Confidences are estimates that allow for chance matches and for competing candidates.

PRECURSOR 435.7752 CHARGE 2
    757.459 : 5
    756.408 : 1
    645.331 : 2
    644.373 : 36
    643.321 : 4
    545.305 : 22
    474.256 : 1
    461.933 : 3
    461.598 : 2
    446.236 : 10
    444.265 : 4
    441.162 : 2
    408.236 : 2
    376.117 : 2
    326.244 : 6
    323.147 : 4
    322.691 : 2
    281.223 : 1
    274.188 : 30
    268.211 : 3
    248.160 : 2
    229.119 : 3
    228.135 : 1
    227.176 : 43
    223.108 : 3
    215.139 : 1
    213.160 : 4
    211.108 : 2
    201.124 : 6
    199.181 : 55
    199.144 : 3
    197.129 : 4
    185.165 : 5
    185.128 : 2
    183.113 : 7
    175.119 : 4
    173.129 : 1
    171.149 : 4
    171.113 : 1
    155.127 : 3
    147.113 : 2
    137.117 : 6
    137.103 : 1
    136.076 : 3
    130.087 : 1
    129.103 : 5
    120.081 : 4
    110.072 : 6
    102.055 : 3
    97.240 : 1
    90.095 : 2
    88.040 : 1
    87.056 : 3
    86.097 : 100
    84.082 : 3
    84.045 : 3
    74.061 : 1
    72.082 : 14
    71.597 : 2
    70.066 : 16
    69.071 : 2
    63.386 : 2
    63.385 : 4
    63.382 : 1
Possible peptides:
#1 ILVVGDVR (confident)
Mods: none | Molecular formula: C39H71N11O11 | Theoretical neutral mass: 869.5335 Da | Error: +2.7 ppm | Explained intensity: 71% | Bonds covered: 6 of 7 | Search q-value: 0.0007 | Observed mass: 869.536 Da
Marked peaks:
    757.459 : 5 y7
    756.408 : 1 unassigned
    645.331 : 2 unassigned
    644.373 : 36 y6
    643.321 : 4 unassigned
    545.305 : 22 y5
    474.256 : 1 unassigned
    461.933 : 3 unassigned
    461.598 : 2 unassigned
    446.236 : 10 y4
    444.265 : 4 unassigned
    441.162 : 2 unassigned
    408.236 : 2 unassigned
    376.117 : 2 unassigned
    326.244 : 6 b3
    323.147 : 4 unassigned
    322.691 : 2 y6++
    281.223 : 1 unassigned
    274.188 : 30 y2
    268.211 : 3 unassigned
    248.160 : 2 unassigned
    229.119 : 3 unassigned
    228.135 : 1 unassigned
    227.176 : 43 b2
    223.108 : 3 unassigned
    215.139 : 1 unassigned
    213.160 : 4 internal LV
    211.108 : 2 unassigned
    201.124 : 6 unassigned
    199.181 : 55 a2
    199.144 : 3 internal VV
    197.129 : 4 unassigned
    185.165 : 5 internal LV-CO
    185.128 : 2 unassigned
    183.113 : 7 unassigned
    175.119 : 4 y1
    173.129 : 1 unassigned
    171.149 : 4 internal VV-CO
    171.113 : 1 unassigned
    155.127 : 3 unassigned
    147.113 : 2 unassigned
    137.117 : 6 unassigned
    137.103 : 1 unassigned
    136.076 : 3 unassigned
    130.087 : 1 unassigned
    129.103 : 5 unassigned
    120.081 : 4 unassigned
    110.072 : 6 unassigned
    102.055 : 3 unassigned
    97.240 : 1 unassigned
    90.095 : 2 unassigned
    88.040 : 1 Imm-D
    87.056 : 3 unassigned
    86.097 : 100 Imm-L/I
    84.082 : 3 unassigned
    84.045 : 3 unassigned
    74.061 : 1 unassigned
    72.082 : 14 Imm-V
    71.597 : 2 unassigned
    70.066 : 16 unassigned
    69.071 : 2 unassigned
    63.386 : 2 unassigned
    63.385 : 4 unassigned
    63.382 : 1 unassigned

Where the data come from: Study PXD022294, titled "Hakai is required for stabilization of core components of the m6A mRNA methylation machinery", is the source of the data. Sample organism: Drosophila melanogaster. Sample conditions: strain: S2R+; material: cells; silac mix: Hakai knockdown (heavy) vs lacZ control knockdown (light), forward. Digest: trypsin. The mass spectrometer used was Q Exactive Plus, with HCD as the fragmentation method.